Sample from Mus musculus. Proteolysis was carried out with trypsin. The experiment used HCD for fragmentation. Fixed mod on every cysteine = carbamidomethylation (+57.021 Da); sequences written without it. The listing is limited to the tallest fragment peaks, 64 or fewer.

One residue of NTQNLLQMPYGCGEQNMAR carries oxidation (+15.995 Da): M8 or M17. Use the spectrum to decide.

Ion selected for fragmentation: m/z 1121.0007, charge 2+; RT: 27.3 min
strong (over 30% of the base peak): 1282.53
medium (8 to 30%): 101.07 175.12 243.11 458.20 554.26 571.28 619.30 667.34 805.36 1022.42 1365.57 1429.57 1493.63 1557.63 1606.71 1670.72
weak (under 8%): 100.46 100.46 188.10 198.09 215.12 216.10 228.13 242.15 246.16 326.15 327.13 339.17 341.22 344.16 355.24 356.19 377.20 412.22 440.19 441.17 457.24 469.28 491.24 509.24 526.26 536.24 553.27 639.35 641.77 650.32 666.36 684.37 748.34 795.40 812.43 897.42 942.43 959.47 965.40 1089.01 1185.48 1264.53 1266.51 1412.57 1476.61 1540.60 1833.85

The modification is located at M8, i.e. NTQNLLQM(ox)PYGCGEQNMAR. y7 at 805.36, y9 at 1022.42 and y11 at 1282.53 can be explained by M8 but not by M17.

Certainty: 0.99
What each peak is: y11 1282.53, b5 571.28, y9 1022.42, y13-CH4SO 1493.63, y12-CH4SO 1365.57, y12 1429.57, b4 458.20, y14-CH4SO 1606.71, b5-NH3 554.26, y13 1557.63, y1 175.12, y7 805.36, immonium Q 101.07, b6-NH3 667.34, y5 619.30, y14 1670.72, internal-QN 243.11, b3 344.16, b3-H2O 326.15, internal-NL 228.13, b7-NH3 795.40, b4-NH3 441.17, b2 216.10, y4 491.24, internal-QNL 356.19, y8 965.40, y3 377.20, internal-NLL 341.22, b5-H2O 553.27, b6 684.37, precursor-CH4SO++ 1089.01, y2 246.16, b6-H2O 666.36, y10 1185.48, b8 959.47, y16-CH4SO 1833.85, y11-H2O 1264.53, internal-QNLL 469.28, b8-NH3 942.43, y6 748.34, b4-H2O 440.19, b7 812.43, internal-LLQ 355.24, b3-NH3 327.13, a2 188.10, internal-TQNL 457.24, y13-NH3 1540.60, internal-LQ 242.15, b2-H2O 198.09, internal-QN-CO 215.12, y11++ 641.77